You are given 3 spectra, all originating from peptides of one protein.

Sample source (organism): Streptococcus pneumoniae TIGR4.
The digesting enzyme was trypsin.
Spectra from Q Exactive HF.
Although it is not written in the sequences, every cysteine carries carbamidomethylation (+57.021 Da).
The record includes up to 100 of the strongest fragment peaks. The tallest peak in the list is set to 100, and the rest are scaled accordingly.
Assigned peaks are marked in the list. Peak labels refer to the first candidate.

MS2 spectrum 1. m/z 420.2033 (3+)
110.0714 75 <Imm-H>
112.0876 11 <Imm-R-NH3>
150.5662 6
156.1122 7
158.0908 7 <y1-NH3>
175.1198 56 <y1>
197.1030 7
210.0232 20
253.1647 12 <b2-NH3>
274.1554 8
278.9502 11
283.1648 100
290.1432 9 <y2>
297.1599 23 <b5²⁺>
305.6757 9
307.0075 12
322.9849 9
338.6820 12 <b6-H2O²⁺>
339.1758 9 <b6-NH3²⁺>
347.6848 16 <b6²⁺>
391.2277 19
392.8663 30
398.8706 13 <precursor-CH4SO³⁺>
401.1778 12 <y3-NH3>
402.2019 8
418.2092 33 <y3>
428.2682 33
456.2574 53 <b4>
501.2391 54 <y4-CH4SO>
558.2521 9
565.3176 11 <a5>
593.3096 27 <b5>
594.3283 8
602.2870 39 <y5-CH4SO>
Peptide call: LRGEHTM[+15.9949]QDR
Certainty: 0.99

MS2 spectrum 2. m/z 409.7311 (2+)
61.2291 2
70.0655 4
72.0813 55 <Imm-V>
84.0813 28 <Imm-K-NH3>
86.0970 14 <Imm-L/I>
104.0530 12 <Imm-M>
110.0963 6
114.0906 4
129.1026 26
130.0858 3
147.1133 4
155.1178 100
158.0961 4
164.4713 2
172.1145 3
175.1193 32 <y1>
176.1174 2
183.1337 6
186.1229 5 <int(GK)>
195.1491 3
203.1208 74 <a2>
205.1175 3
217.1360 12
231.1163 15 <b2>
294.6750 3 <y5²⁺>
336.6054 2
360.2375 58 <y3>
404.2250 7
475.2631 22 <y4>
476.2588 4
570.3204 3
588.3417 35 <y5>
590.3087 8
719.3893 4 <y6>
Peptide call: VMLDGKR
Certainty: 0.99

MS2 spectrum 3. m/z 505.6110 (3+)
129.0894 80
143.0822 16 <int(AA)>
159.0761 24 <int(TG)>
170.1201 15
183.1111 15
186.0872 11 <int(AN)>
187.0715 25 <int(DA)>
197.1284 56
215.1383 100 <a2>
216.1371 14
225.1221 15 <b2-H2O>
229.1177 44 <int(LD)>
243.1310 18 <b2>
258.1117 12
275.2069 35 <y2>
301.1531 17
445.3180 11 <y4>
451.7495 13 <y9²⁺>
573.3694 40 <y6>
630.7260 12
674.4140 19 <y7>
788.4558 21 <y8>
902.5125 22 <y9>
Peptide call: EILDAANNTGAAVKK
Certainty: 0.99

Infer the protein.
Small ribosomal subunit protein uS7 (rpsG, Q97SQ4).

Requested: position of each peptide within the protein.
VMLDGKR (30-36), LRGEHTMQDR (110-119), EILDAANNTGAAVKK (123-137).

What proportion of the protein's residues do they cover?
The covered part amounts to 32 of 156 residues (21%).